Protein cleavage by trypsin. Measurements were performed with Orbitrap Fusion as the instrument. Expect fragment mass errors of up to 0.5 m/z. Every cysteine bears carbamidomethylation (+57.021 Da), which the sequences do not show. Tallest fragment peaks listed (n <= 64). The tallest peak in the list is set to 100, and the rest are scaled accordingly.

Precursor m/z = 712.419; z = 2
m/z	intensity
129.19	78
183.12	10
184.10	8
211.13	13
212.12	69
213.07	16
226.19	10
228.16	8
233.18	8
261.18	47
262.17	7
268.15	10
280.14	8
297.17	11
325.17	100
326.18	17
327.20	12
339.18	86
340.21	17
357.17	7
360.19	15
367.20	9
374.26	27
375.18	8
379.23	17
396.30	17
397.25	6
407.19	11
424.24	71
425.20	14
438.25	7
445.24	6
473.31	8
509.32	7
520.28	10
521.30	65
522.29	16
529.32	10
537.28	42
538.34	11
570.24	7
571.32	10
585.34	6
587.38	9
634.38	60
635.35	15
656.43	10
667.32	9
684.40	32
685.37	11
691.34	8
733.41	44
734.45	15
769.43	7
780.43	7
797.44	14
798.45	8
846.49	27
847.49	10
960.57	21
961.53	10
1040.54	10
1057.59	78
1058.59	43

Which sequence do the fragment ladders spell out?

The neutral mass of the precursor (m/z 712.419, 2+) is 1422.823 Da.

Take water plus a proton (19.018) as the start and read the y series from the C-terminus:
y2 261.18: +242.16 = possibly E + L/I, or K/Q + N
y3 374.26: +113.08 = L/I
y4 521.30: +147.04 = F
y5 634.38: +113.08 = L/I
y6 733.41: +99.03 = V
y7 846.49: +113.08 = L/I
y8 960.57: +114.08 = N
y9 1057.59: +97.02 = P
Going from the last y ion to the whole peptide (MH+): 366.24 = a gap (residues unknown)

The b ions, taken from the N-terminus, build up from a proton (1.007):
b2 211.13: +210.12 = possibly L/I + P
b3 268.15: +57.02 = G
b4 367.20: +99.05 = V
b(n) 691.34: +324.14 = a gap (residues unknown)

Together the steps give (210.12 Da)GVPNLVLFL(242.16 Da), with each open stretch written as its mass. Leu and Ile weigh the same, so both are written L.

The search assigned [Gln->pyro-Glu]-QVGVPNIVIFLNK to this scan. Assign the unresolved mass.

210.12 = [Gln->pyro-Glu]-QV (calculated 210.100)
242.16 = NK (calculated 242.138)
Total: 1422.823 Da calculated, 1422.823 Da from the precursor.

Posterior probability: 0.99
Identified fragments:
y1-H2O	129.19
a2	183.12
b2	211.13
y2	261.18
b3	268.15
a4	339.18
y3-NH3	357.17
b4	367.20
y3	374.26
y3 13C	375.18
y7 2+	424.24
y4	521.30
y4 13C	522.29
y9 2+	529.32
y5	634.38
y5 13C	635.35
b7	691.34
y6	733.41
y6 13C	734.45
y7	846.49
y7 13C	847.49
y8	960.57
y8 13C	961.53
y9	1057.59
y9 13C	1058.59